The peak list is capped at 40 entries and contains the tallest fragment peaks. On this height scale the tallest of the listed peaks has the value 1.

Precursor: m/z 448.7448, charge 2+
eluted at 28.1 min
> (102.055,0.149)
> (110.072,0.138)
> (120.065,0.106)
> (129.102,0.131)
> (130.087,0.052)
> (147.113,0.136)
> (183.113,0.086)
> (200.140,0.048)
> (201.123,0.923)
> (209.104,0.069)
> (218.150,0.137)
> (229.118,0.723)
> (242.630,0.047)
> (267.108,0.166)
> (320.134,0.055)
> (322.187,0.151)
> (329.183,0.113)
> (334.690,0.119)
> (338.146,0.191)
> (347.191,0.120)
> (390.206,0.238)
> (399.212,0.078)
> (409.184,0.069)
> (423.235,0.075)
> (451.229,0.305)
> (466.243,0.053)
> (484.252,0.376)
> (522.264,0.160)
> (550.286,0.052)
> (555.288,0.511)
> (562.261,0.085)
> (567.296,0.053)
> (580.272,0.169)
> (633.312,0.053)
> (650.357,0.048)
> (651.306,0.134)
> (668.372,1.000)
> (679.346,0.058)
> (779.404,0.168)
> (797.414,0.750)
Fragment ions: 147.113 -> y1 +K; 218.150 -> y2 +A; 347.191 -> y3 +E; 484.252 -> y4 +H; 242.630 -> y4²⁺; 555.288 -> y5 +A; 668.372 -> y6 +L; 334.690 -> y6²⁺; 797.414 -> y7 +E; 399.212 -> y7²⁺; 229.118 -> b2 +VE; 679.346 -> b6; 129.102 -> y1-H2O; 130.087 -> y1-NH3; 200.140 -> y2-H2O; 329.183 -> y3-H2O; 466.243 -> y4-H2O; 650.357 -> y6-H2O; 779.404 -> y7-H2O; 390.206 -> y7-H2O²⁺; 201.123 -> a2; 209.104 -> internal-AH; 267.108 -> internal-HE; 320.134 -> internal-AHE-H2O; 322.187 -> internal-LAH; 338.146 -> internal-AHE; 409.184 -> internal-AHEA; 451.229 -> internal-ELAH; 102.055 -> immonium E; 110.072 -> immonium H
Candidates:
1. VELAHEAK	99%
Monoisotopic mass: 895.4763 Da | Error: -1.4 ppm | Explained intensity: 88% | Protein match: ATP synthase subunit 4, mitochondrial (ATP4, P05626) | Taxon: Saccharomyces cerevisiae

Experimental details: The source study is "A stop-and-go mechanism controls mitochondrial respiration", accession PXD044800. The sample material stems from Saccharomyces cerevisiae. The sample: material: mitochondria. The digest was prepared with trypsin. The data come from Orbitrap Exploris 480.